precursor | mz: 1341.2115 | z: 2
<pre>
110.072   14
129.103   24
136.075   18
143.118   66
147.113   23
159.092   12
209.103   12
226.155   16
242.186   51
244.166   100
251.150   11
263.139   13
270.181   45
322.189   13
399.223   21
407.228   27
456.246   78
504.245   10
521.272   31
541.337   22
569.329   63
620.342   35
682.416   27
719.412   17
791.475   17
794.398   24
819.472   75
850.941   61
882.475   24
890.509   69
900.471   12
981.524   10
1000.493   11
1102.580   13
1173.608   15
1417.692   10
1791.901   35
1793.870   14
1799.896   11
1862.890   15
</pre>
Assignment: (cam)-LVEGILHAPDAGWGNLVYVVNYPK [75%]
Measured neutral mass: 2680.408 Da
What each peak is:
110.072 → H immonium
129.103 → y1-H2O
136.075 → Y immonium
143.118 → a1
147.113 → y1
159.092 → W immonium
209.103 → internal HA
226.155 → y2-H2O
242.186 → a2
244.166 → y2
251.150 → internal LH
263.139 → internal VY
270.181 → b2
322.189 → internal LHA
399.223 → b3
407.228 → y3
456.246 → b4
504.245 → y4-NH3
521.272 → y4
541.337 → a5
569.329 → b5
620.342 → y5
682.416 → b6
719.412 → y6
791.475 → a7
794.398 → b15++
819.472 → b7
850.941 → b16++
882.475 → y7
890.509 → b8
900.471 → b17++
1000.493 → y18++
1102.580 → b10
1173.608 → b11
1791.901 → y16

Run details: The study covers Escherichia coli and Homo sapiens. The study presents Orthogonal Organic Phase Separation (OOPS), a method that enriches RNA-binding proteins from the interface of an acid guanidinium-phenol-chloroform extraction, for proteomics. It is applied to human cell lines and E. coli, including UV-crosslinked versus non-crosslinked samples and a cell-cycle arrest model. Sample details: strain: HEK-293; material: cells; method: Q Exactive, data-dependent HCD, unlabeled. Enzyme used for proteolysis: trypsin. Fragmented using HCD.